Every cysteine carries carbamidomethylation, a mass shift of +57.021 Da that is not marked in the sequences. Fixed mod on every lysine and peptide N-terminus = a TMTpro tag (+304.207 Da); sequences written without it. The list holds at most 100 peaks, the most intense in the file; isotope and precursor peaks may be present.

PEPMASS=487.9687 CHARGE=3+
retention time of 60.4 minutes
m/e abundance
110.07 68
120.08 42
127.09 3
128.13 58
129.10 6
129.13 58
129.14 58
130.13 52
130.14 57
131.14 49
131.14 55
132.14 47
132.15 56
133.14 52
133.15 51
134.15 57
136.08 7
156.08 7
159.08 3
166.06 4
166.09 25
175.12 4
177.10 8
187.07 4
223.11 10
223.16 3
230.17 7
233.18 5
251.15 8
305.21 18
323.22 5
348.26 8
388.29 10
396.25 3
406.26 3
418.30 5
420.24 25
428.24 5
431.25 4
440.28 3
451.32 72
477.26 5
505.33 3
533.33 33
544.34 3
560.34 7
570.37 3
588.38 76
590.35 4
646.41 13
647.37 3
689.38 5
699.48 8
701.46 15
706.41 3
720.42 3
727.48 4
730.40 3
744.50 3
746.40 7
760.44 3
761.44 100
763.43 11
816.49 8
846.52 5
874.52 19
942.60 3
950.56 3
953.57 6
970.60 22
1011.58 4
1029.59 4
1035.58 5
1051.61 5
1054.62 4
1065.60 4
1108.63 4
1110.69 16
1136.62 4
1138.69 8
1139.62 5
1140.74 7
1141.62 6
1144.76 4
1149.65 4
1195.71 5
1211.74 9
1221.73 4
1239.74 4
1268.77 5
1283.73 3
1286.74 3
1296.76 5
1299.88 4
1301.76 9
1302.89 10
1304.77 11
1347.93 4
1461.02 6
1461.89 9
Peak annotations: 761.44 -> b4, 588.38 -> y2, 451.32 -> y1, 110.07 -> immonium H, 129.13 -> reporter ion, 128.13 -> reporter ion, 129.14 -> reporter ion, 130.14 -> reporter ion, 134.15 -> reporter ion, 132.15 -> reporter ion, 131.14 -> reporter ion, 133.14 -> reporter ion, 130.13 -> reporter ion, 133.15 -> reporter ion, 131.14 -> reporter ion, 132.14 -> reporter ion, 533.33 -> b2, 420.24 -> b1, 874.52 -> b5, 305.21 -> tag ion, 701.46 -> y3, 646.41 -> b3, 1461.89 -> parent, 816.49 -> y4, 251.15 -> internal-LH, 846.52 -> a5, 1011.58 -> b6, 223.16 -> internal-LH-28, 505.33 -> a2, 570.37 -> y2-18
Possible sequences: {"DLLDLHK": "99%"}
Mods: only the fixed ones
Calculated mass: 1460.8848 Da
Precursor error: -0.4 ppm
Backbone bonds with an ion: 6 of 6
Protein: Fibroblast growth factor (Acidic) intracellular binding protein, isoform CRA_d (Fibp, A6HZ60)
Position in protein: 252-258
Species: Rattus norvegicus
Order not shown by the fragments: none

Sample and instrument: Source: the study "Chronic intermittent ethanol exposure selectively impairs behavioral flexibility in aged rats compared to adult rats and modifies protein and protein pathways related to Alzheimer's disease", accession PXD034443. Taxon: Rattus norvegicus. The sample: material: hippocampus; time: aged (70 weeks old at start); tmt mix: ethanol gavage and water gavage rats; fraction: 17. Digestion enzyme: trypsin. MS/MS acquired on Q Exactive HF.